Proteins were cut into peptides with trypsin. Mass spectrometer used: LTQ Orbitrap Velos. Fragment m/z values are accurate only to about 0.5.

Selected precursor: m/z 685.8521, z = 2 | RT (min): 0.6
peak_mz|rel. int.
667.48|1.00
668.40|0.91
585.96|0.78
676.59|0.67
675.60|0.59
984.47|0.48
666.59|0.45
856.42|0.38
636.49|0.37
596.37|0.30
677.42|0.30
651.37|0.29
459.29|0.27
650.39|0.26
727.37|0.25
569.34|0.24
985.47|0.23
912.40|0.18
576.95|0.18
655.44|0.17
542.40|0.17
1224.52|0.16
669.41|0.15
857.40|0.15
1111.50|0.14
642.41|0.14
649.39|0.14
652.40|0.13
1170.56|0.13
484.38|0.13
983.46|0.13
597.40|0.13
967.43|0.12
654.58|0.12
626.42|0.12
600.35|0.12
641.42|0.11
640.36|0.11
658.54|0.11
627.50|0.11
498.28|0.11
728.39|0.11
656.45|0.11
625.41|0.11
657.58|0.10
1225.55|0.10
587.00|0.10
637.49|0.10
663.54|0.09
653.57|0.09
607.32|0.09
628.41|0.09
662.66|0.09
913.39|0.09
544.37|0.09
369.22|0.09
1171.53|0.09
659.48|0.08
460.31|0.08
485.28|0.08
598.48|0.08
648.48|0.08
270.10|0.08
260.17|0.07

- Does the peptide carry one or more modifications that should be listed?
  None to report.

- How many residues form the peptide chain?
  The peptide has 12 residues.

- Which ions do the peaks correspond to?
  270.10 is b3-H2O+ | 369.22 is b4-H2O+ | 459.29 is y4+ | 460.31 is y4+ M+1 | 498.28 is b5-NH3+ | 542.40 is y9++ | 585.96 is y10++ | 596.37 is y5+ | 597.40 is y5+ M+1 | 636.49 is y11++ | 676.59 is precursor-H2O++ | 727.37 is y6+ | 728.39 is y6+ M+1 | 856.42 is y7+ | 857.40 is y7+ M+1 | 912.40 is b8+ | 913.39 is b8+ M+1 | 967.43 is y8-NH3+ | 983.46 is b9+ | 984.47 is y8+ | 985.47 is y8+ M+1 | 1111.50 is b10+ | 1170.56 is y10+ | 1171.53 is y10+ M+1 | 1224.52 is b11+ | 1225.55 is b11+ M+1

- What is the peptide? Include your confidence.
    VTSVQEMHAQIK - confident

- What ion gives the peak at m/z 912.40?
  m/z 912.40 = b8+; the first 8 residues (VTSVQEMH), charge 1+.

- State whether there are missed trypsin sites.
  Count: 0.

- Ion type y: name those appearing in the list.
  y4, y5, y6, y7, y8, y9, y10 and y11.

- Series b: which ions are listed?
  b8, b9, b10 and b11.